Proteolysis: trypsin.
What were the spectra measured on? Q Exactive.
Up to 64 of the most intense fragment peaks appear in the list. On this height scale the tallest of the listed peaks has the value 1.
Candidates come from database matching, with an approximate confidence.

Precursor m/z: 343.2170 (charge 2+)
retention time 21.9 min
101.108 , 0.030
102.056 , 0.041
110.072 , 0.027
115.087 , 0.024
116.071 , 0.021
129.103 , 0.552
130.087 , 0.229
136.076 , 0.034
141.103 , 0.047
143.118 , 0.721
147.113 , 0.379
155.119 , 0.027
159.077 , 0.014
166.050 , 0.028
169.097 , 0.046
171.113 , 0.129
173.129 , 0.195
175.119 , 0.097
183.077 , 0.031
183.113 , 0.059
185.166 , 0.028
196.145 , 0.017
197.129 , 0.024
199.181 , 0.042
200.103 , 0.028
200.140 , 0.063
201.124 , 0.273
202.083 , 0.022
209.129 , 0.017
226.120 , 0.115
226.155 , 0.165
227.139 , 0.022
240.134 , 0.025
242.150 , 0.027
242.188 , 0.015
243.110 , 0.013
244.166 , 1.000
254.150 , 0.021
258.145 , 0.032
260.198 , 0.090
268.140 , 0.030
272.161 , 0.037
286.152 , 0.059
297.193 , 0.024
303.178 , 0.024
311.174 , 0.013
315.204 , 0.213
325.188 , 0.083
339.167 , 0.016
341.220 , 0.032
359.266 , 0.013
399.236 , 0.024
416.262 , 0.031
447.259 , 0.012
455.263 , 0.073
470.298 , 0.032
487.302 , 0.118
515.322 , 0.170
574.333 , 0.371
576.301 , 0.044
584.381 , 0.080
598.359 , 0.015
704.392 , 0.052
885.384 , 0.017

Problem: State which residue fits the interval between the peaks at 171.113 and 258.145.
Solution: The separation is 87.032, consistent with serine (S) at residue mass 87.032.

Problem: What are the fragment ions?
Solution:
* 147.113 = y1
* 244.166 = y2
* 315.204 = y3
* 515.322 = y5
* 171.113 = b2
* 258.145 = b3
* 129.103 = y1-18
* 130.087 = y1-17
* 226.155 = y2-18
* 227.139 = y2-17
* 297.193 = y3-18
* 240.134 = b3-18
* 143.118 = a2
* 141.103 = AP-28 internal
* 169.097 = AP internal
* 173.129 = SI-28 internal
* 183.113 = SI-18 internal
* 201.124 = SI internal
* 254.150 = SIA-18 internal
* 272.161 = SIA internal
* 101.108 = immonium K

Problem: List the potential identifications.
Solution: AVSIAPK, probability 0.99

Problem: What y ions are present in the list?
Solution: y1, y2, y3 and y5.